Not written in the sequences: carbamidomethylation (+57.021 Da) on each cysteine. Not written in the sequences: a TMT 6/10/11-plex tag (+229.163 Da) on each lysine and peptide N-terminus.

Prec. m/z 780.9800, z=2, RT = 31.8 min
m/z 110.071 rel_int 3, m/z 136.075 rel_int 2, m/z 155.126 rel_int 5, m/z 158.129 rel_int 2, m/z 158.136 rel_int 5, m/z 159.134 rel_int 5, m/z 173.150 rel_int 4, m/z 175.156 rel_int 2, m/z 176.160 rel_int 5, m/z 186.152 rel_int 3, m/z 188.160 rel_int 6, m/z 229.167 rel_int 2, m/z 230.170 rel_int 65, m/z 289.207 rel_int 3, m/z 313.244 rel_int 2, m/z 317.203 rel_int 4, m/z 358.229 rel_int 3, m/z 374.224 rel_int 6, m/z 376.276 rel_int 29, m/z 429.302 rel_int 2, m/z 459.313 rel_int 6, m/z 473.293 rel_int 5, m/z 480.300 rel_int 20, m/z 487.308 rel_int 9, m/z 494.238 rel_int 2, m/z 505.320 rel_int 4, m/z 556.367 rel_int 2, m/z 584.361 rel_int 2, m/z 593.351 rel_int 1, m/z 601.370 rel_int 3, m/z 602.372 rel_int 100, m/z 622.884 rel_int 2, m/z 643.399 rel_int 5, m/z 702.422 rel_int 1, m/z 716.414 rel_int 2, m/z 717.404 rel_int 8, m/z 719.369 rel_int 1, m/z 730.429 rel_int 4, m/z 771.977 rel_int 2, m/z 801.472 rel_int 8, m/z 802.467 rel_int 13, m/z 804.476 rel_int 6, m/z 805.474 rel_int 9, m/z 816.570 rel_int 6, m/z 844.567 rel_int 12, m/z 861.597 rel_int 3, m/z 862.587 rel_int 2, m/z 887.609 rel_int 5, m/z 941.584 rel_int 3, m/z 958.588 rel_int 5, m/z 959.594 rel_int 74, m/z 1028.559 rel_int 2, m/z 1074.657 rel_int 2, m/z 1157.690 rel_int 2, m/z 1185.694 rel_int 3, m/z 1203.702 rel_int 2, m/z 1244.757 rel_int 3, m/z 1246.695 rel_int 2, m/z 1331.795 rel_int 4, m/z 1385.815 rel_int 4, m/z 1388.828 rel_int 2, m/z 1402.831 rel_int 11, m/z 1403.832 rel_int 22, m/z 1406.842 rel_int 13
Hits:
#1 SGLKDPEK 90%
Modifications: only the fixed ones
Molecular formula: C61[13C]12H124N13[15N]3O20
Intensity explained: 68%
Bonds covered: 7 of 7
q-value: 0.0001
Protein: D-beta-hydroxybutyrate dehydrogenase, mitochondrial (Bdh1, Q80XN0)
Protein positions: 129-136
Measured neutral mass: 1559.945 Da
Interpreted peaks: 602.372 [y3+], 959.594 [b5+], 230.170 [whole tag], 376.276 [y1+], 480.300 [b5++], 844.567 [b4+], 487.308 [b3+], 717.404 [y4+], 374.224 [b2+], 816.570 [a4+], 459.313 [a3+], 473.293 [int(KD)], 643.399 [int(GLKD)], 317.203 [b1+], 505.320 [y2+], 1185.694 [b7+], 289.207 [a1+], 941.584 [b5-H2O+], 1244.757 [y7+], 1074.657 [y5+], 584.361 [y3-H2O+], 771.977 [prec-H2O++], 1157.690 [a7+], 622.884 [y7++], 593.351 [b7++]

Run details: Biological source: Mus musculus. Experimental condition: material: skeletal muscle. Digestion protease: trypsin. Run on Q Exactive HF.